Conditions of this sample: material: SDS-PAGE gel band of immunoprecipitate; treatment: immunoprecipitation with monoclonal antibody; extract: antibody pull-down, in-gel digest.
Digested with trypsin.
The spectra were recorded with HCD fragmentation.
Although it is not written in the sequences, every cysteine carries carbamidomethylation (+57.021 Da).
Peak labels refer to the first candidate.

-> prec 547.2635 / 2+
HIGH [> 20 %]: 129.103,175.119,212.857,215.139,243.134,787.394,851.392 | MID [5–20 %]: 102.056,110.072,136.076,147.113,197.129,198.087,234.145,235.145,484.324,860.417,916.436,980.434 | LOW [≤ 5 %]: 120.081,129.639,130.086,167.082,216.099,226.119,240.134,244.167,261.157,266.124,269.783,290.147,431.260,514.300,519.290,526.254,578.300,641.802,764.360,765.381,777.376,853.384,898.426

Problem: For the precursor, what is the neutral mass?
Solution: Take the m/z, subtract 1.00728, multiply what remains by 2, and you get 1092.512 Da.

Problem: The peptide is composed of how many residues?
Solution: Length: 10 residues.

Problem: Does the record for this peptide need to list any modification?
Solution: Yes, this peptide carries oxidation on M6.

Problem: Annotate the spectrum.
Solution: y1 = 147.11 | y2 = 261.16 | y4 = 431.26 | y5 = 578.30 | y7 = 764.36 | y8 = 851.39 | y9 = 980.43 | b2 = 243.13 | y1-H2O = 129.10 | y1-NH3 = 130.09 | y5-CH4SO = 514.30 | y8-CH4SO = 787.39 | y9-CH4SO = 916.44 | a2 = 215.14 | imm(E) = 102.06

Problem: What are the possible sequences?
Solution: IESGEM(ox)GLNK
Confidence: 99%

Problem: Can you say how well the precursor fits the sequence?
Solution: From the calculated m/z, 547.2633, an error of +0.3 ppm follows.

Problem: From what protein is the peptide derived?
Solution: EF-hand calcium-binding domain-containing protein 14 (EFCAB14, O75071, Homo sapiens), residues 140 to 149.

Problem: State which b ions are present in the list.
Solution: b2.

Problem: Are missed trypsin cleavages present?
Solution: It has none.